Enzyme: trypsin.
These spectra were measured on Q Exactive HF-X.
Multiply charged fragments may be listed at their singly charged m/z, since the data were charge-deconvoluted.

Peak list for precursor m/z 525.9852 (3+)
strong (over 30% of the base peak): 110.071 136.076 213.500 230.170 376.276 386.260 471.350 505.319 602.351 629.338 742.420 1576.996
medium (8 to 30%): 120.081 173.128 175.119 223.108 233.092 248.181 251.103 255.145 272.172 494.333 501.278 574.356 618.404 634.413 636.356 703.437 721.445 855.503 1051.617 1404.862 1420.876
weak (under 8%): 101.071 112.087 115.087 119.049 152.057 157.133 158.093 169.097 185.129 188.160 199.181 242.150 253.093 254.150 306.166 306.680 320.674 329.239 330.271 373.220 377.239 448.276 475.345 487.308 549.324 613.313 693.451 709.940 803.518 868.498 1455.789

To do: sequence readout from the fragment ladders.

The neutral mass calculated from the precursor m/z 525.9852 and charge 3+ is 1574.934 Da.

y series, reading in from the C-terminus, initial value water plus a proton (19.018):
y1 175.119: +156.101 = R
y2 272.172: +97.053 = P
y3 373.220: +101.048 = T
y4 501.278: +128.058 = Q
y5 629.338: +128.060 = Q
y6 742.420: +113.082 = L/I
y7 855.503: +113.083 = L/I
How far from the last y ion to MH+? 720.44 = an unassigned stretch

Series: b; read from: N-terminus; start: a proton (1.007):
b2 471.350: +470.343 = a gap that fits K(+229.16) + L/I (order open)
b3 634.413: +163.063 = Y
b4 721.445: +87.032 = S

So far the sequence reads (470.343 Da)YSLLQQTPR, with masses in place of the unread parts. I and L are not distinguished.

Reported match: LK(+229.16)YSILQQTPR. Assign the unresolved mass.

470.343: LK(+229.16), 470.342 by calculation
Its calculated mass is 1574.935 Da, and the precursor gives 1574.934.

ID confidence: 99%
Explained peaks:
  101.071 Q immonium
  112.087 R-NH3 immonium
  136.076 Y immonium
  158.093 y1-NH3
  175.119 y1
  230.170 tag ion
  255.145 y2-NH3
  272.172 y2
  306.166 y5-H2O++
  373.220 y3
  471.350 b2
  501.278 y4
  629.338 y5
  634.413 b3
  693.451 a4
  703.437 b4-H2O
  721.445 b4
  742.420 y6
  855.503 y7